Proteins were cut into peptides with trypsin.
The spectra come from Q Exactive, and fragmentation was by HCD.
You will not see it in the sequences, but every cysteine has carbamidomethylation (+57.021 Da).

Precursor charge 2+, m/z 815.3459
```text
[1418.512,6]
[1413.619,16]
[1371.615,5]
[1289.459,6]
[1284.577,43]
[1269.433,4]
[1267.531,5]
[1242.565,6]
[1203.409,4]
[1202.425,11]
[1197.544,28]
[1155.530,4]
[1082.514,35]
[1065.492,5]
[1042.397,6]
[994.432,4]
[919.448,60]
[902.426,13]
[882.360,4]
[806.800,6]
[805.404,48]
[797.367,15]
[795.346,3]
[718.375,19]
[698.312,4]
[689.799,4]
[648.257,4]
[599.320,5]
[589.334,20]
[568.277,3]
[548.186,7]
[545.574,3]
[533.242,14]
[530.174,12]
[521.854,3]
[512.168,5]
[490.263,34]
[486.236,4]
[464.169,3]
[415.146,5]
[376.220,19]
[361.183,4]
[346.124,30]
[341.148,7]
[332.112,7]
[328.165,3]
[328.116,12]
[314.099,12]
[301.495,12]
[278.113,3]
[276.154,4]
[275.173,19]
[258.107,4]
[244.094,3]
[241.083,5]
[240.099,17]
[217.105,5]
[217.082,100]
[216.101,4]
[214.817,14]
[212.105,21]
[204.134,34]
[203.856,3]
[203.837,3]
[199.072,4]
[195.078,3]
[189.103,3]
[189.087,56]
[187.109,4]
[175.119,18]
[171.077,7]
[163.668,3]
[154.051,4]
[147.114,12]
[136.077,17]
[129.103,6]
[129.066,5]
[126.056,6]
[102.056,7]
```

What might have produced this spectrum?
SEESDYNSEVNTAGK - 99%

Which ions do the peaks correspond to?
102.056 Imm-E, 129.066 int(AG), 129.103 y1-18, 136.077 Imm-Y, 147.114 y1, 187.109 y2-17, 189.087 a2, 199.072 b2-18, 204.134 y2, 216.101 int(NT), 217.082 b2, 275.173 y3, 278.113 int(YN), 314.099 int(ESD-18), 328.116 b3-18, 332.112 int(ESD), 346.124 b3, 376.220 y4, 415.146 b4-18, 490.263 y5, 530.174 b5-18, 533.242 y10-17^2, 548.186 b5, 589.334 y6, 698.312 y13-18^2, 718.375 y7, 805.404 y8, 902.426 y9-17, 919.448 y9, 1065.492 y10-17, 1082.514 y10, 1197.544 y11, 1284.577 y12, 1413.619 y13

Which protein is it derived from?
Vezatin (VEZT, A0A8V0YAZ0, Gallus gallus), residues 653 to 667.

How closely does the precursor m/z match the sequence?
The deviation from the calculated m/z of 815.3474 is -1.8 ppm.